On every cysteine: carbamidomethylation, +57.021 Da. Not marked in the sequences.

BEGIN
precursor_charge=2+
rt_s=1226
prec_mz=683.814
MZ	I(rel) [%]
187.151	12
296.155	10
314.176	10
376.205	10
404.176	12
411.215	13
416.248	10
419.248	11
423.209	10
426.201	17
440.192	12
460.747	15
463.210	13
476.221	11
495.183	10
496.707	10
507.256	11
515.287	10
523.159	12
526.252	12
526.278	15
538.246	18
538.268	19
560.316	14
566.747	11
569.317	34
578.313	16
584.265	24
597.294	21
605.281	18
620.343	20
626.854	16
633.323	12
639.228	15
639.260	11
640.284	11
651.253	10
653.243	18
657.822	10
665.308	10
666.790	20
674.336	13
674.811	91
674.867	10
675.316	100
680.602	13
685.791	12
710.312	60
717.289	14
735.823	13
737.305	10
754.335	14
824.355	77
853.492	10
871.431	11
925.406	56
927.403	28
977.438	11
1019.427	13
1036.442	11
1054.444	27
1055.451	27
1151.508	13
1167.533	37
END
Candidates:
#1 QALETNDGYAER (prob. 0.99)
Modifications: none
Chemical formula: C56H87N17O23
Theoretical neutral mass: 1365.6161 Da
Matched intensity: 46%
Cleavages seen: 6 of 11
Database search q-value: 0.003
Neutral mass: 1365.613 Da
Assigned peaks: b3-NH3 (296.155), y8^2 (463.210), b5-NH3 (526.252), y4 (538.268), y10^2 (584.265), parent-H2O^2 (674.811), parent-H2O^2 13C (675.316), y6 (710.312), b7-H2O (754.335), y7 (824.355), y8 (925.406), y9-H2O (1036.442), y9 (1054.444), y9 13C (1055.451), y10 (1167.533)

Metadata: Sample origin: Adineta vaga. Conditions of this sample: material: whole animal soluble protein extract. Proteolytic enzyme: trypsin. These spectra were measured on timsTOF Pro.